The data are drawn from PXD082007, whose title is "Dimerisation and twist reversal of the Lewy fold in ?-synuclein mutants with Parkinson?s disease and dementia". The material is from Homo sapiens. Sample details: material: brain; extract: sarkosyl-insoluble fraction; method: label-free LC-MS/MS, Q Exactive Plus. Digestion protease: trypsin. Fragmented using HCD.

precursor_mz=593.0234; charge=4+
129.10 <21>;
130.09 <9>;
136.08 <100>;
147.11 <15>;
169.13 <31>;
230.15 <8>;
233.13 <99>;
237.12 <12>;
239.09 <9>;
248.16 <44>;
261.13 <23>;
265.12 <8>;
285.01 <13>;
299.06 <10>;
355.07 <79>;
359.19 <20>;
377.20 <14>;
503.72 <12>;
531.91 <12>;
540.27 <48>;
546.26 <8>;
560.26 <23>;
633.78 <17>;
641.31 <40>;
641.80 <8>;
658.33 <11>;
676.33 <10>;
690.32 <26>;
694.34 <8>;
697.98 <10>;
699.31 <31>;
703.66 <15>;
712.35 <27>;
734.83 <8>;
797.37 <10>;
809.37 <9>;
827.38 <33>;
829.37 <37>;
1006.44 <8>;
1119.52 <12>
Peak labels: 129.10 (y1-H2O); 130.09 (y1-NH3); 136.08 (Imm-Y); 147.11 (y1); 230.15 (y2-H2O); 233.13 (a2); 237.12 (int(TY-CO)); 248.16 (y2); 261.13 (b2); 265.12 (int(TY)); 359.19 (y3-H2O); 377.20 (y3); 540.27 (y4); 633.78 (b10++); 641.31 (y5); 690.32 (b11++); 694.34 (y6-H2O); 703.66 (y17+++); 712.35 (y6); 809.37 (y7-H2O); 827.38 (y7); 829.37 (b13++)
Proposed peptide: M[Oxidation]LPDKDC[Carbamidomethyl]RYALYDATYETK - 0.99
Modified residues: oxidation on M1 and carbamidomethylation on C7; Calculated mass: 2368.0715 Da; Share of listed intensity explained: 67%; Backbone bonds with an ion: 10 of 18